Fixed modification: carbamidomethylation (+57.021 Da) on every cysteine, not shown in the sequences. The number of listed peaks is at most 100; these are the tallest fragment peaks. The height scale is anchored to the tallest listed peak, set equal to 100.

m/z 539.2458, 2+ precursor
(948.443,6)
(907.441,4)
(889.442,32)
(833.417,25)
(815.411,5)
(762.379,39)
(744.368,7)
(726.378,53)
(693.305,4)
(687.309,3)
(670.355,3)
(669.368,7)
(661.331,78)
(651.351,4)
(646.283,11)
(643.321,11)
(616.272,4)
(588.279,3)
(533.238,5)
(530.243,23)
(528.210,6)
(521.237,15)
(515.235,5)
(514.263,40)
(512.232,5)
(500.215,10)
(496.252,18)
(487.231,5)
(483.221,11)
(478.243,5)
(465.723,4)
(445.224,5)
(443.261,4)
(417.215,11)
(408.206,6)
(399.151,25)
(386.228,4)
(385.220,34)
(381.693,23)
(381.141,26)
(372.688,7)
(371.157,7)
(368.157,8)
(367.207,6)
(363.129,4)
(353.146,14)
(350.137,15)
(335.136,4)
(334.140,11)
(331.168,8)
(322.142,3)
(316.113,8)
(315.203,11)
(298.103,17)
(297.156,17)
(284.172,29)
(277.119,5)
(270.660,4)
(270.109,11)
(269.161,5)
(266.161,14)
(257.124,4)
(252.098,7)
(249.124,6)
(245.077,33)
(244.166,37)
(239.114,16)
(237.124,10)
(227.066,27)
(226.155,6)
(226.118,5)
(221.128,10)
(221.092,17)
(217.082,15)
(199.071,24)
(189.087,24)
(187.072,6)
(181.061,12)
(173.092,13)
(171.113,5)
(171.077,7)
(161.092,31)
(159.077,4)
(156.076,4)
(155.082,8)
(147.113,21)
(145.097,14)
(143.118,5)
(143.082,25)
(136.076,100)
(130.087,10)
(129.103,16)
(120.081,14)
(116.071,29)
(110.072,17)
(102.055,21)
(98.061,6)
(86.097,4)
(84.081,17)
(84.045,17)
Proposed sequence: EDATFETHK, 99%
Mods: none | Molecular formula: C46H68N12O18 | Calculated mass: 1076.4775 Da | Explained intensity: 51% | Source protein: Uncharacterized protein (PBR_2624, D8DYX9) | Protein positions: 59-67 | Taxon: Segatella baroniae | Precursor neutral mass: 1076.477 Da | Peptide ends: one end was not made by the enzyme
Peak identities:
imm. E-H2O: 84.05
imm. K-NH3: 84.08
a1: 102.06
imm. H: 110.07
imm. F: 120.08
y1-H2O: 129.10
y1-NH3: 130.09
internal AT-CO: 145.10
y1: 147.11
internal AT-H2O: 155.08
internal DA-CO: 159.08
internal AT: 173.09
internal DA: 187.07
a2: 217.08
b2-H2O: 227.07
internal TH: 239.11
b2: 245.08
y4-NH3 2+: 249.12
y2-H2O: 266.16
internal FE: 277.12
y2: 284.17
b3-H2O: 298.10
b3: 316.11
y5 2+: 331.17
y3-H2O: 367.21
internal ETH: 368.16
y6-H2O 2+: 372.69
y6 2+: 381.69
y3: 385.22
b4-H2O: 399.15
y7-H2O 2+: 408.21
y7 2+: 417.22
y8-H2O 2+: 465.72
y4-H2O: 496.25
y4: 514.26
precursor-H2O 2+: 530.24
y5-H2O: 643.32
y5: 661.33
y6-H2O: 744.37
y6: 762.38
y7-H2O: 815.41
y7: 833.42
y8: 948.44

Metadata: The sample comes from Segatella baroniae B14. The sample: strain: B14; material: cells; medium: M2-B. Protein cleavage by trypsin. The instrument was Q Exactive HF, and the fragmentation method was HCD.